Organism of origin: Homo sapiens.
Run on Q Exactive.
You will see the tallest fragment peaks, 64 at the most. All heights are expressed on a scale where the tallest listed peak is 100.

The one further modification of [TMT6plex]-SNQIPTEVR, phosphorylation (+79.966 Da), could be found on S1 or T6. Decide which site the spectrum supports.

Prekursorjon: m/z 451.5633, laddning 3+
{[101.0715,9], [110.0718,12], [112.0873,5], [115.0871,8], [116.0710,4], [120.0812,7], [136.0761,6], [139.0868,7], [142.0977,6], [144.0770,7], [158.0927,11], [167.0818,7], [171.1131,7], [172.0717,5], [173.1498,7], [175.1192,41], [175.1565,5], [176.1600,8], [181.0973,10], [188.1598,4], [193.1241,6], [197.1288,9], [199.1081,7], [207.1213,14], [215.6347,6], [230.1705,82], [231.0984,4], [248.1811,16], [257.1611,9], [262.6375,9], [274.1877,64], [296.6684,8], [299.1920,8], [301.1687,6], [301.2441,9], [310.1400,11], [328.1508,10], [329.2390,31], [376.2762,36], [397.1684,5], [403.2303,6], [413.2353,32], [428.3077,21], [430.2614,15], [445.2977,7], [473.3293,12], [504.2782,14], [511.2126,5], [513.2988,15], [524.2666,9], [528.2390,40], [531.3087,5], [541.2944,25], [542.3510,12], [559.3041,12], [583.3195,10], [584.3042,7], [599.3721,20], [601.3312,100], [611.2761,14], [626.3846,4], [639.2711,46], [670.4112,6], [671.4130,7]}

Putting the modification on S1 matches y4 at 504.2782, y5 at 601.3312 and b3 at 639.2711; putting it on T6 does not. The answer is S1, corresponding to [TMT6plex]-S[Phospho]NQIPTEVR.

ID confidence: 0.99
Ions assigned:
175.12	y1
274.19	y2
403.23	y3
504.28	y4
601.33	y5
301.17	y5 2+
397.17	b1
511.21	b2
639.27	b3
158.09	y1-NH3
257.16	y2-NH3
583.32	y5-H2O
584.30	y5-NH3
413.24	b2-H3PO4
541.29	b3-H3PO4
611.28	a3
171.11	internal PT-CO
181.10	internal PT-H2O
199.11	internal PT
231.10	internal TE
310.14	internal PTE-H2O
328.15	internal PTE
101.07	imm Q
112.09	imm R-NH3
230.17	whole tag